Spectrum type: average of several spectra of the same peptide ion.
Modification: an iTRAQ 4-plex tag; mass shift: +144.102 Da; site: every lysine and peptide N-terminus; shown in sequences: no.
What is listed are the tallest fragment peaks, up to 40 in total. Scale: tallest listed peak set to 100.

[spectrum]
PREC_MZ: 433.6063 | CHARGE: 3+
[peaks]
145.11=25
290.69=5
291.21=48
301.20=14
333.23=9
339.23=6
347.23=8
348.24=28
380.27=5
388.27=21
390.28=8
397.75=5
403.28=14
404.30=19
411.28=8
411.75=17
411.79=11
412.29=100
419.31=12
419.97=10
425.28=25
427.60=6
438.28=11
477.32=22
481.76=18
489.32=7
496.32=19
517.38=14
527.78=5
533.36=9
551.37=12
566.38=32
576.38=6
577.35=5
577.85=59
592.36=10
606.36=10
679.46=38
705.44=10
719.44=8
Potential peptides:
  YKLESVK (99%)
PTMs: only the fixed ones
Elemental formula: C52[13C]9H103N12[15N]3O15
Monoisotopic mass: 1297.7971 Da
Cleavages seen: 6 of 6
Fragment assignments: 291.21 -> y1; 145.11 -> whole tag; 477.32 -> y3; 496.32 -> y6(2+); 411.75 -> b4(2+); 606.36 -> y4; 347.23 -> b3(2+); 719.44 -> y5; 390.28 -> y2; 427.60 -> precursor-18(3+); 290.69 -> b2(2+)

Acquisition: Sample: Plasmodium falciparum. Fragmentation used: HCD.